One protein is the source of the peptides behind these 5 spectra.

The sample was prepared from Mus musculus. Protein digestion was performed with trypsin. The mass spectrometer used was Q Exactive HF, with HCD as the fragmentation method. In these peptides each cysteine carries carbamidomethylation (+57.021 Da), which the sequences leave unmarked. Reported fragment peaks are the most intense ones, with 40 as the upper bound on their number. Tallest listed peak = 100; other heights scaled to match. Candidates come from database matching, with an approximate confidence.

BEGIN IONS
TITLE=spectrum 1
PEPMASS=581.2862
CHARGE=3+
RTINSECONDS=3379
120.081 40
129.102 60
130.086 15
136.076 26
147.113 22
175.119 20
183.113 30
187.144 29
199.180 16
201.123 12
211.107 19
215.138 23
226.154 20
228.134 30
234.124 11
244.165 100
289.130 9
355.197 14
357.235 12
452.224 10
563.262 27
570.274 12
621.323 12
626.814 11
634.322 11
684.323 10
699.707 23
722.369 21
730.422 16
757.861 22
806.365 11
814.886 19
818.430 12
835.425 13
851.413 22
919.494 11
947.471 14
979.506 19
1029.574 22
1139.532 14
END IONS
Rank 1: LNFDLCKETTFEPK (confidence 0.99)
Ion assignments:
120.081  F immonium
129.102  y1-H2O
130.086  y1-NH3
147.113  y1
211.107  b2-NH3
226.154  y2-H2O
228.134  b2
244.165  y2
289.130  int(CK)
355.197  y3-H2O
570.274  y9++
621.323  y5
626.814  y10++
684.323  y11++
722.369  y6
757.861  y12++
806.365  y13-NH3++
814.886  y13++
851.413  y7
979.506  y8
1139.532  y9

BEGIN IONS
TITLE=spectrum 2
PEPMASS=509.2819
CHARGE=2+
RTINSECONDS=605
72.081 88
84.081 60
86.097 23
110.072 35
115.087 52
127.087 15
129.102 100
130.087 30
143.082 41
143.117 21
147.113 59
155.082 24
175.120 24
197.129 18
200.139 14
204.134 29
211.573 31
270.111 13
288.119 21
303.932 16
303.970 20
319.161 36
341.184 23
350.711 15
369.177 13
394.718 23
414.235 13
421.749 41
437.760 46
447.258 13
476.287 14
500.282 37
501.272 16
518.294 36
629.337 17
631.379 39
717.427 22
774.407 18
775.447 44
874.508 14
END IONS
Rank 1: ESAVIAKDGK (confidence 0.99)
Ion assignments:
72.081  V immonium
84.081  K-NH3 immonium
86.097  L/I immonium
129.102  y1-H2O
130.087  y1-NH3
147.113  y1
204.134  y2
270.111  b3-H2O
288.119  b3
319.161  y3
369.177  b4-H2O
447.258  y4
500.282  parent-H2O++
501.272  y5-NH3
518.294  y5
631.379  y6

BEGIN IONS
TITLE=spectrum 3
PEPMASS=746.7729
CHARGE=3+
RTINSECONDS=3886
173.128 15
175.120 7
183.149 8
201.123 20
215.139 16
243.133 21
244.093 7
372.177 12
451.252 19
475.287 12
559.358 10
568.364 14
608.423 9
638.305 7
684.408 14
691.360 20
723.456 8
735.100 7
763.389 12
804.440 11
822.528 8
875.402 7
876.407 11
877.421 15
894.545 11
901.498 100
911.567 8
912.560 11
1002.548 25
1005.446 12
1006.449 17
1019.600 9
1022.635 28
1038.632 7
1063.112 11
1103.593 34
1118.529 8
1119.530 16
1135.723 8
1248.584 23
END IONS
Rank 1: LSVDLRPLKITTPLTDQTVK (confidence 0.99)
Ion assignments:
173.128  a2
201.123  b2
215.139  int(IT)
244.093  int(DQ)
451.252  y8++
475.287  y4
559.358  b10-H2O++
568.364  b10++
684.408  b6
691.360  y6
804.440  y7
894.545  b8
901.498  y8
912.560  y16++
1002.548  y9
1019.600  y18++
1022.635  b9
1063.112  y19++
1103.593  y10
1135.723  b10

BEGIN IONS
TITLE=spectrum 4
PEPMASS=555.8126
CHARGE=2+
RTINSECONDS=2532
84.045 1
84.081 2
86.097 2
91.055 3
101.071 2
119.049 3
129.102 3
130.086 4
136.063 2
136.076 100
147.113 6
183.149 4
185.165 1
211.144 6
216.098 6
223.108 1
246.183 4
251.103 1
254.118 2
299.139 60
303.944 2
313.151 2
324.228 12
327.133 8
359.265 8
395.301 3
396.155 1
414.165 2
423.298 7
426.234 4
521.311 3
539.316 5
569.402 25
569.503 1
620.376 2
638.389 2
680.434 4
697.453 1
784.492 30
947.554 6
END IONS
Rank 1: YYSQPILVK (confidence 0.99)
Ion assignments:
84.045  Q-NH3 immonium
84.081  K-NH3 immonium
86.097  L/I immonium
101.071  Q immonium
129.102  y1-H2O
130.086  y1-NH3
136.076  Y immonium
147.113  y1
183.149  int(PI-CO)
211.144  int(PI)
216.098  int(SQ)
223.108  int(YS-CO)
246.183  y2
251.103  int(YS)
299.139  a2
313.151  int(SQP)
324.228  int(PIL)
327.133  b2
359.265  y3
396.155  b3-H2O
414.165  b3
423.298  int(PILV)
426.234  int(SQPI)
569.402  y5
680.434  y6-NH3
697.453  y6
784.492  y7
947.554  y8

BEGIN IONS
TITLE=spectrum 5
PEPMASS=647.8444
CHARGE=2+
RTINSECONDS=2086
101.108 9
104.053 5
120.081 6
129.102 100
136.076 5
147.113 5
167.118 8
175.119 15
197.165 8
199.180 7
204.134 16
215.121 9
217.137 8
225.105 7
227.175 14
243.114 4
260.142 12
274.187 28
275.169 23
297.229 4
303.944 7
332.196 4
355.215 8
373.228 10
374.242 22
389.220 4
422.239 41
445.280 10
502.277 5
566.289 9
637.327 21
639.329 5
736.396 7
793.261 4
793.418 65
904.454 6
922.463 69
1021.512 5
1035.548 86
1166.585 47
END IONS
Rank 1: KMIEGVAYEVR (confidence 0.99)
Ion assignments:
101.108  a1
104.053  M immonium
136.076  Y immonium
175.119  y1
243.114  b2-NH3
260.142  b2
274.187  y2
355.215  b3-H2O
373.228  b3
566.289  y4
637.327  y5
639.329  parent-NH3++
736.396  y6
793.418  y7
904.454  y8-H2O
922.463  y8
1021.512  b9
1035.548  y9
1166.585  y10

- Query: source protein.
  Myosin-binding protein C, slow-type (Mybpc1, A0A571BEN1).

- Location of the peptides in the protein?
  LSVDLRPLKITTPLTDQTVK (413-432), LNFDLCKETTFEPK (656-669), KMIEGVAYEVR (670-680), YYSQPILVK (792-800), ESAVIAKDGK (991-1000).

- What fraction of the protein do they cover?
  Out of 1139 residues, 64; that is 6%.